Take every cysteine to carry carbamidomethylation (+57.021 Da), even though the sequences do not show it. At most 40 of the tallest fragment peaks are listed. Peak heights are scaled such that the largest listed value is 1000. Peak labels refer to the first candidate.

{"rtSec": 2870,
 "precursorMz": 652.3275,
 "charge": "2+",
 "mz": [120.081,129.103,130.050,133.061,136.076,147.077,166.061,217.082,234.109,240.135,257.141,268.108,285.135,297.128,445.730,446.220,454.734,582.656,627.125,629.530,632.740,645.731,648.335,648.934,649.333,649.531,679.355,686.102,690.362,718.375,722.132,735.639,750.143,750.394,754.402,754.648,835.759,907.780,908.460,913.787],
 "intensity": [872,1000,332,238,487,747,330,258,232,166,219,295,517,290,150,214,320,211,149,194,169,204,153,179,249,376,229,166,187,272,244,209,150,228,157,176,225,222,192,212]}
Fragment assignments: 297.128 y2+ +FM | 679.355 b6+ | 908.460 b8+ +TQ | 454.734 b8++ | 445.730 b8-H2O++ | 446.220 b8-NH3++ | 120.081 imm. F
Best match: DAVKHQTQVFM - high, 90%
Mods: none; Chemical formula: C57H90N16O17S; Calculated monoisotopic mass: 1302.6391 Da; Mass error: +1.1 ppm; Matched intensity: 20%; Cleavages seen: 3 of 10; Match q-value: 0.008; Protein: Eukaryotic translation initiation factor 3 subunit L (LOC113496841, A0A7E5VUJ5); Location: 409-419; Taxon: Trichoplusia ni; Precursor neutral mass: 1302.640 Da; Order not shown by the fragments: D1-Q6, T7-Q8, F10-M11

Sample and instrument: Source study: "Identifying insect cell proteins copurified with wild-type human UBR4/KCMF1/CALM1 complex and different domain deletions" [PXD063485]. Sample species: Trichoplusia ni. The sample: strain: High Five cells; material: purified recombinant human UBR4/KCMF1/CALM1 complex with copurified insect proteins; extract: HisTrap affinity and size-exclusion purification. Peptides were produced with Asp-N as the protease. Fragmentation: HCD; instrument: Orbitrap Exploris 480.